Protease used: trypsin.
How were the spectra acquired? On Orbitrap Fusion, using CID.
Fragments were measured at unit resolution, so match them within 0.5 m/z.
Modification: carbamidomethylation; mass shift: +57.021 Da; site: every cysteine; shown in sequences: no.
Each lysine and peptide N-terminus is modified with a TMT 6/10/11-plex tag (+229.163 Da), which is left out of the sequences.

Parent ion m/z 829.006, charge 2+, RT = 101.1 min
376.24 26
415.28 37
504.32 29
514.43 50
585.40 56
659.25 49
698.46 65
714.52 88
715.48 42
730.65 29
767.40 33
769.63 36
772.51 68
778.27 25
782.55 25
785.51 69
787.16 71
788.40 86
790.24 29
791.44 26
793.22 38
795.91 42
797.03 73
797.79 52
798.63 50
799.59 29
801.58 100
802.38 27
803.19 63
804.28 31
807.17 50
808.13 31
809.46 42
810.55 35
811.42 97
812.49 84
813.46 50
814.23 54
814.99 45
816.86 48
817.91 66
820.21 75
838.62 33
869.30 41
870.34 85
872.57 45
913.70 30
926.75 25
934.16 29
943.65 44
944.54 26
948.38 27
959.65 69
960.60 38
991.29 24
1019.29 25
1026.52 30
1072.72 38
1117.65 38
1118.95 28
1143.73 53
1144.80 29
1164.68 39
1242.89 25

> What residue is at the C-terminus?
It is lysine (K).

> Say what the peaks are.
y1 at 376.24 | y4 at 714.52 | y5 at 801.58 | y6 at 872.57 | y7 at 959.65 | y8 at 1072.72 | y9 at 1143.73 | y10 at 1242.89 | b2 at 415.28 | b3 at 514.43 | b4 at 585.40 | b5 at 698.46 | b6 at 785.51 | b8 at 943.65 | prec-H2O++ at 820.21 | y4 iso1 at 715.48 | b8 iso1 at 944.54 | y7 iso1 at 960.60 | y9 iso1 at 1144.80

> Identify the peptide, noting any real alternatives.
#1 NAVALSASPQLK, 99%

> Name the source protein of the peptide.
DNA topoisomerase 2-binding protein 1 (TOPBP1, Q92547), residues 881 to 892.

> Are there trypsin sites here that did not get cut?
No.

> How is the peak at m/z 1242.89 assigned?
m/z 1242.89: y10, the last 10 residues (VALSASPQLK), charge 1+.